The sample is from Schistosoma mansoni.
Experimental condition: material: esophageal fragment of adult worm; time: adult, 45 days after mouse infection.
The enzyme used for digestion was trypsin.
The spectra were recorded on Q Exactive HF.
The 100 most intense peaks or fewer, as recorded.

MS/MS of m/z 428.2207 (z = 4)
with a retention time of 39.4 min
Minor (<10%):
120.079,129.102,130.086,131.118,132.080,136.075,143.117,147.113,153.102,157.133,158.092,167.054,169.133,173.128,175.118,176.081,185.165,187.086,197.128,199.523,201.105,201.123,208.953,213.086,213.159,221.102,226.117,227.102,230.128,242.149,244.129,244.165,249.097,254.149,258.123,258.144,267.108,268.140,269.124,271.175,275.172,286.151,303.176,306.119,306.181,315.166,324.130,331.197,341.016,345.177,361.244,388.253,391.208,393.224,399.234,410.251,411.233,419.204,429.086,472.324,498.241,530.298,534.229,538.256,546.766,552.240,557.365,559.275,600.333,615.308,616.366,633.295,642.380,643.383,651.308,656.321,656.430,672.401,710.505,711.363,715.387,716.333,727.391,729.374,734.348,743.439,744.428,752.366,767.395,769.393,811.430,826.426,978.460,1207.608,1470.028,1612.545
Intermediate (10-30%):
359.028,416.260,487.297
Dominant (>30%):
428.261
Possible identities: {"EHGIDVTKDPMALQR": "99%"}
Elemental formula: C72H120N22O24S
Calculated mass: 1708.8567 Da
Explained intensity: 27%
Bonds covered: 10 of 14
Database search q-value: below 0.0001
Protein match: Putative heat shock protein 70 (Hsp70) (A0A3Q0KK62)
Protein positions: 270-284
Organism: Schistosoma mansoni
Precursor neutral mass: 1708.854 Da
Order not fixed by the main ion series: E1-H2, I4-D5, T7-D9
Assignments: 175.118 (y_1 +R), 303.176 (y_2 +Q), 416.260 (y_3 +L), 487.297 (y_4 +A), 715.387 (y_6 +PM), 267.108 (b_2 +EH), 324.130 (b_3 +G), 552.240 (b_5 +ID), 651.308 (b_6 +V), 498.241 (b_9^2 +TKD), 546.766 (b_10^2 +P), 158.092 (y_1-NH3), 286.151 (y_2-NH3), 399.234 (y_3-NH3), 249.097 (b_2-H2O), 306.119 (b_3-H2O), 419.204 (b_4-H2O), 534.229 (b_5-H2O), 633.295 (b_6-H2O), 734.348 (b_7-H2O), 538.256 (b_10-NH3^2), 345.177 (internal TKD)